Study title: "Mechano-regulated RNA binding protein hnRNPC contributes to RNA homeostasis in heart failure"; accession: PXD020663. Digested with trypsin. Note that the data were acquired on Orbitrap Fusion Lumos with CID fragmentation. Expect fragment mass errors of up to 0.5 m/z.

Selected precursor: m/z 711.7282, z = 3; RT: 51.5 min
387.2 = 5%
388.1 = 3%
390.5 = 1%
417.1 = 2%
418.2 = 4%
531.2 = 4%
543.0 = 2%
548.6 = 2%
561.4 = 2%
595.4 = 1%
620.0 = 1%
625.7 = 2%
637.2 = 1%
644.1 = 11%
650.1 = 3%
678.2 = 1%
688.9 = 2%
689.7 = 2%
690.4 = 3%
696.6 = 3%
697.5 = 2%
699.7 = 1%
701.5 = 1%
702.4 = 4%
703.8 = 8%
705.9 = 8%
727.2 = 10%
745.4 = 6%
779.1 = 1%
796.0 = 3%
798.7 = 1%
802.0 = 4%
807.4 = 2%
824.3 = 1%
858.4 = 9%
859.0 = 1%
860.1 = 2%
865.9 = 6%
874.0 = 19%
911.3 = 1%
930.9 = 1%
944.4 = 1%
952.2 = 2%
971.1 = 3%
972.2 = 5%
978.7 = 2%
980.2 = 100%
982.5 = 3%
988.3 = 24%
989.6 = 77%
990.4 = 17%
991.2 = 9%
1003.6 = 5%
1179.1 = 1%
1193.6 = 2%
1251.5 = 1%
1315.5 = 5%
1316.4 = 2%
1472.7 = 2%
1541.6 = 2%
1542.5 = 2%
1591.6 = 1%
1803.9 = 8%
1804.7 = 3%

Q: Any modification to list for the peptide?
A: Yes, as follows: a TMTpro tag on the N-terminus.

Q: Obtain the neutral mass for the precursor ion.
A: Using (m/z − 1.00728) × 3, the mass is 2132.163 Da.

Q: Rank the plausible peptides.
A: (tmtpro)-LLIYSNNQRPSGVPDR (high, 99%)

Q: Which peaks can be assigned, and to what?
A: 387.2 y3, 418.2 b1, 531.2 b2, 625.7 b8 2+, 703.8 b9 2+, 705.9 prec-H2O 3+, 727.2 y7, 745.4 y13 2+, 796.0 b11 2+, 802.0 y14 2+, 807.4 b4, 858.4 y15 2+, 874.0 b13 2+, 971.1 b15-H2O 2+, 980.2 b15 2+

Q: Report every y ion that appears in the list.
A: y3, y7, y13, y14 and y15.